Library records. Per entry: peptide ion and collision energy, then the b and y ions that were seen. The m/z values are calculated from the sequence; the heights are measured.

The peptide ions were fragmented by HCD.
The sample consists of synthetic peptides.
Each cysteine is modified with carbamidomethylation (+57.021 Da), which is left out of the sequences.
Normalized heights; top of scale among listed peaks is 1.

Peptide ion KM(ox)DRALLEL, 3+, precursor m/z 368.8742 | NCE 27
'132.102','1.000' y1;
'261.145','0.019' y2;
'274.136','0.017' b4 2+;
'309.655','0.095' b5 2+;
'366.197','0.910' b6 2+;
'422.739','0.779' b7 2+;
'487.260','0.322' b8 2+;
'547.266','0.027' b4;
'618.303','0.060' b5;
'731.387','0.407' b6;
'844.471','0.181' b7

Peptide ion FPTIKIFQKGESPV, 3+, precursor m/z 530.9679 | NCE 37
'118.086','0.037' y1;
'215.139','1.000' y2;
'245.128','0.130' b2;
'294.181','0.107' b5 2+;
'302.171','0.093' y3;
'346.176','0.058' b3;
'459.260','0.022' b4;
'566.822','0.101' y10 2+;
'587.355','0.033' b5;
'616.330','0.094' y6;
'623.364','0.033' y11 2+;
'673.888','0.056' y12 2+;
'688.882','0.029' b12 2+;
'700.439','0.069' b6;
'722.414','0.038' y13 2+;
'744.389','0.034' y7;
'891.457','0.089' y8;
'975.566','0.026' b8;
'1004.541','0.072' y9;
'1132.636','0.113' y10

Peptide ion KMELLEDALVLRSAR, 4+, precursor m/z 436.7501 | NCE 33
'175.119','0.160' y1;
'260.143','0.043' b2;
'301.690','0.112' y5 2+;
'333.188','0.056' y3;
'351.224','0.363' y6 2+;
'389.185','0.124' b3;
'407.767','0.338' y7 2+;
'443.285','0.821' y8 2+;
'500.799','1.000' y9 2+;
'502.269','0.500' b4;
'565.320','0.791' y10 2+;
'615.353','0.189' b5;
'621.862','0.055' y11 2+;
'701.442','0.016' y6;
'744.396','0.021' b6;
'859.423','0.027' b7

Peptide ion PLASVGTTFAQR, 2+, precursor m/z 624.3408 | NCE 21
'175.119','0.145' y1;
'211.144','0.527' b2;
'282.181','0.359' b3;
'369.213','0.216' b4;
'468.282','0.494' b5;
'519.272','0.217' y10 2+;
'723.378','0.247' y6;
'780.400','1.000' y7;
'879.468','0.420' y8;
'966.500','0.402' y9;
'1037.537','0.652' y10

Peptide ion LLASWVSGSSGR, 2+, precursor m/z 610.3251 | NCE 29
'175.119','0.013' y1;
'227.175','0.667' b2;
'232.140','0.018' y2;
'298.213','0.196' b3;
'319.172','0.033' y3;
'385.245','0.093' b4;
'406.204','0.048' y4;
'418.206','0.035' y8 2+;
'461.723','0.018' y9 2+;
'463.226','0.276' y5;
'497.241','0.017' y10 2+;
'550.258','1.000' y6;
'553.783','0.023' y11 2+;
'571.324','0.061' b5;
'649.326','0.842' y7;
'670.392','0.033' b6;
'757.424','0.008' b7;
'835.406','0.409' y8;
'922.438','0.566' y9;
'993.475','0.886' y10;
'1106.559','0.053' y11

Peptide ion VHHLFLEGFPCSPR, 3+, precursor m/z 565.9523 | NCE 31
'175.119','0.042' y1;
'237.135','0.030' b2;
'272.172','0.060' y2;
'308.647','0.530' y5 2+;
'317.677','0.015' b5 2+;
'359.204','0.074' y3;
'374.194','0.069' b3;
'382.181','0.040' y6 2+;
'438.740','0.029' b7 2+;
'467.251','0.100' b8 2+;
'487.278','0.110' b4;
'519.234','0.159' y4;
'540.785','0.024' b9 2+;
'589.311','0.011' b10 2+;
'616.287','1.000' y5;
'634.346','0.172' b5;
'747.430','0.088' b6;
'763.356','0.031' y6;
'820.377','0.159' y7;
'876.473','0.053' b7;
'933.494','0.195' b8;
'949.420','0.066' y8;
'1080.562','0.033' b9

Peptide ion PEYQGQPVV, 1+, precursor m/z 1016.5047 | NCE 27
'217.155','0.012' y2;
'227.103','0.098' b2;
'314.207','0.103' y3;
'390.166','0.109' b3;
'442.266','0.036' y4;
'518.225','0.277' b4;
'575.246','0.104' b5;
'627.346','0.024' y6;
'703.305','1.000' b6;
'790.409','0.070' y7;
'800.357','0.059' b7;
'899.426','0.258' b8

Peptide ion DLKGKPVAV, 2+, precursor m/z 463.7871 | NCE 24
'118.086','0.982' y1;
'189.123','0.931' y2;
'229.118','0.628' b2;
'349.732','0.243' y7 2+;
'369.729','0.543' b7 2+;
'405.248','1.000' b8 2+;
'406.274','0.691' y8 2+;
'738.451','0.965' b7

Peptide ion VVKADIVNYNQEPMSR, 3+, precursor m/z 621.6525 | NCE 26
'175.119','0.059' y1;
'199.144','0.085' b2;
'245.626','0.209' y4 2+;
'262.151','0.060' y2;
'393.191','0.034' y3;
'420.253','0.075' b8 2+;
'490.244','1.000' y4;
'501.785','0.029' b9 2+;
'512.729','0.036' y8 2+;
'513.303','0.059' b5;
'619.285','0.396' y10 2+;
'619.287','0.396' y5;
'622.835','0.175' b11 2+;
'626.387','0.291' b6;
'725.456','0.244' b7;
'747.345','0.374' y6;
'832.907','0.027' y14 2+;
'839.499','0.298' b8;
'861.388','0.333' y7;
'1002.562','0.090' b9;
'1024.452','0.131' y8;
'1116.605','0.027' b10;
'1138.495','0.063' y9

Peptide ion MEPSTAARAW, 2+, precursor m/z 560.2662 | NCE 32
'205.097','0.039' y1;
'261.090','0.230' b2;
'276.134','0.011' y2;
'430.225','0.740' y8 2+;
'432.235','0.022' y3;
'503.272','0.166' y4;
'574.310','0.258' y5;
'675.357','0.464' y6;
'762.389','0.625' y7;
'859.442','1.000' y8;
'988.485','0.043' y9

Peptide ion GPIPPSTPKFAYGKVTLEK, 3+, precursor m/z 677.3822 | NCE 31
'147.113','0.168' y1;
'155.081','0.482' b2;
'268.166','0.095' b3;
'276.155','0.031' y2;
'365.218','0.021' b4;
'389.239','0.025' y3;
'469.271','0.027' y8 2+;
'490.287','0.081' y4;
'578.324','0.032' y10 2+;
'589.356','0.037' y5;
'690.898','0.064' y12 2+;
'741.422','0.039' y13 2+;
'774.472','0.057' y7;
'784.938','0.047' y14 2+;
'833.464','0.306' y15 2+;
'881.991','1.000' y16 2+;
'937.535','0.043' y8;
'938.533','0.043' y17 2+;
'1008.572','0.036' y9;
'1155.641','0.035' y10;
'1380.789','0.043' y12

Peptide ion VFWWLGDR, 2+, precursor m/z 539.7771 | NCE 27
'175.119','0.054' y1;
'247.144','0.232' b2;
'290.146','0.013' y2;
'347.167','0.218' y3;
'416.709','0.187' y6 2+;
'433.223','0.090' b3;
'460.251','0.325' y4;
'490.243','0.049' y7 2+;
'619.303','0.021' b4;
'646.331','0.584' y5;
'732.387','0.011' b5;
'832.410','1.000' y6;
'979.478','0.124' y7

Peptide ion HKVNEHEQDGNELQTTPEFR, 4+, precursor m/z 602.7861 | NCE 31
'175.119','0.111' y1;
'226.119','0.041' y3 2+;
'249.130','0.023' b6 3+;
'266.161','0.061' b2;
'274.645','0.149' y4 2+;
'322.187','0.107' y2;
'373.191','0.039' b6 2+;
'437.712','0.048' b7 2+;
'473.208','0.112' b12 3+;
'501.741','0.032' b8 2+;
'548.283','0.492' y4;
'559.255','0.084' b9 2+;
'587.765','0.082' b10 2+;
'608.315','0.031' b5;
'644.787','0.356' b11 2+;
'649.330','0.144' y5;
'696.319','0.029' b18 3+;
'709.308','1.000' b12 2+;
'745.374','0.038' b6;
'750.378','0.397' y6;
'765.850','0.240' b13 2+;
'829.880','0.086' b14 2+;
'878.437','0.232' y7

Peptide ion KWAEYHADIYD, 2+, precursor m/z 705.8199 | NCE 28
'134.045','0.012' y1;
'297.108','0.337' y2;
'315.182','0.040' b2;
'386.219','0.020' b3;
'408.195','0.037' b6 2+;
'410.192','0.025' y3;
'443.714','0.043' b7 2+;
'501.227','1.000' b8 2+;
'515.261','0.039' b4;
'557.769','0.579' b9 2+;
'596.256','0.010' y5;
'639.301','0.238' b10 2+;
'678.325','0.036' b5;
'733.315','0.053' y6;
'815.383','0.074' b6;
'886.421','0.063' b7;
'896.378','0.044' y7;
'1001.448','0.142' b8;
'1025.421','0.023' y8;
'1096.458','0.108' y9;
'1114.532','0.186' b9;
'1277.595','0.007' b10;
'1282.537','0.079' y10